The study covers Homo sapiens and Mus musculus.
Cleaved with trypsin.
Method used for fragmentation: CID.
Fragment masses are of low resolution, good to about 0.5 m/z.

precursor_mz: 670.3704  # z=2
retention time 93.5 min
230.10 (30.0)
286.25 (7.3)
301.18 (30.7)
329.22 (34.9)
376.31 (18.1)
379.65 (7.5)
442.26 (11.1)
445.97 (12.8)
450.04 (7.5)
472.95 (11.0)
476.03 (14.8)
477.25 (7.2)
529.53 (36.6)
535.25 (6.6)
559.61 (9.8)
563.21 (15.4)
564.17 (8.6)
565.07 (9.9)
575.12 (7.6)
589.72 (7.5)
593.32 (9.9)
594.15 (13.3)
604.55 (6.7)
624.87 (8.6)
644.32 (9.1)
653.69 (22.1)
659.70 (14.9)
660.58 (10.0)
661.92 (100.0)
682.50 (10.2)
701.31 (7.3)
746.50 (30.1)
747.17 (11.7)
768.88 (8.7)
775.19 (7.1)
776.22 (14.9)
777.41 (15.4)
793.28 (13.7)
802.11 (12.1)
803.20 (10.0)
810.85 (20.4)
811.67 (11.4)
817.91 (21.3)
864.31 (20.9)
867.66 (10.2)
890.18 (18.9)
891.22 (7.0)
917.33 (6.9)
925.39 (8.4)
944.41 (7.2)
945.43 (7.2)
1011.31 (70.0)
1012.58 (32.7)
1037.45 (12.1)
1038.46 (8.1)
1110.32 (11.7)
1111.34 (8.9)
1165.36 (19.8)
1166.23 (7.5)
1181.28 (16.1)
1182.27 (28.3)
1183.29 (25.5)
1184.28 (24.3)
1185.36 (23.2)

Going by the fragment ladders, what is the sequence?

The 2+ precursor ion, m/z 670.3704, has neutral mass 1338.726 Da.

y series, read from the C-terminus, beginning at water plus a proton (19.018):
y 450.04: +431.02 = residues not identified by this step
y 777.41: +327.37 = residues not identified by this step
y 864.31: +86.90 = S
y 1011.31: +147.00 = F
What is left from the last y ion to MH+: 328.42 = V with the terminal +229.16

b ladder from the N-terminus, baseline proton = 1.007:
b1 329.22: +328.21 = V with the terminal +229.16
b2 476.03: +146.81 = F
b3 563.21: +87.18 = S
b5 776.22: +213.01 = a gap that could be G + R, or N + V
b6 890.18: +113.96 = N
b7 1037.45: +147.27 = F
b8 1165.36: +127.91 = Q
Taking water and the last b ion from MH+ leaves 156.36 = R

Reading, N- to C-terminus: (tmt)-VFS<gap 213.01>NFQR (unresolved stretches are given as masses).

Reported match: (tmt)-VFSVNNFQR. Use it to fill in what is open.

213.01 Da is VN, whose residues add up to 213.111.
Calculated mass 1338.725 Da; observed 1338.726 Da.

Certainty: 99%
Peak labels: a1 at 301.18, b1 at 329.22, y3 at 450.04, b2 at 476.03, a3 at 535.25, b3 at 563.21, b4-H2O at 644.32, b5 at 776.22, y6 at 777.41, y7 at 864.31, b6 at 890.18, b6 13C at 891.22, y8 at 1011.31, b7 at 1037.45, b7 13C at 1038.46, b8 at 1165.36, b8 13C at 1166.23